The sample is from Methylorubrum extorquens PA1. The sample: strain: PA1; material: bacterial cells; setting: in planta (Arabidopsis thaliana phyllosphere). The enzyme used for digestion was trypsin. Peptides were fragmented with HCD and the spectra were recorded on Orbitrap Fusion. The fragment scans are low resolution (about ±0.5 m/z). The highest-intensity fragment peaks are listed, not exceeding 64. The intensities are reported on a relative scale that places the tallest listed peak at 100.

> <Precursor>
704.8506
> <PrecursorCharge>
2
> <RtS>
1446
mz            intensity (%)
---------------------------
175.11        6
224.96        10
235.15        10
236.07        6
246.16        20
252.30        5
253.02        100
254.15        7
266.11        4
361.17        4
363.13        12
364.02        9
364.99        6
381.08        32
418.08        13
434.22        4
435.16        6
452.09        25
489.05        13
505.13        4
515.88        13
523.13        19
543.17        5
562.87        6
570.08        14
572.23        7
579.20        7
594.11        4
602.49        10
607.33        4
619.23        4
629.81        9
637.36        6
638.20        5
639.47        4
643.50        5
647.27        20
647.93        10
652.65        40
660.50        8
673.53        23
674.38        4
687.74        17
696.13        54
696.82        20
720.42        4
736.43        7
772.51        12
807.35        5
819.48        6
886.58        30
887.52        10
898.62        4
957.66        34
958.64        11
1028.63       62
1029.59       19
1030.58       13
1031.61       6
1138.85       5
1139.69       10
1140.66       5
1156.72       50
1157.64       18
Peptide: DHQAANVALAGGER - secure, 99%
PTMs: none
Molecular formula: C57H93N21O21
Bond coverage: 12 of 13
Protein's organism: Methylorubrum extorquens
Neutral mass: 1407.687 Da
Order not shown by the fragments: G12-E13
Identified fragments: {"y1": 175.11, "y3": 361.17, "y4": 418.08, "y5": 489.05, "y6": 602.49, "y7": 673.53, "y8": 772.51, "y9": 886.58, "y10": 957.66, "y11": 1028.63, "y12": 1156.72, "y13++": 647.27, "b2": 253.02, "b3": 381.08, "b4": 452.09, "b5": 523.13, "b6": 637.36, "b7": 736.43, "b8": 807.35, "y12-NH3": 1139.69, "b2-H2O": 235.15, "b3-H2O": 363.13, "b4-H2O": 434.22, "b4-NH3": 435.16, "b5-H2O": 505.13, "b6-H2O": 619.23, "a2": 224.96, "precursor-H2O++": 696.13, "y7 isotope": 674.38, "y9 isotope": 887.52, "y10 isotope": 958.64, "y11 isotope": 1029.59, "y12-NH3 isotope": 1140.66, "y12 isotope": 1157.64}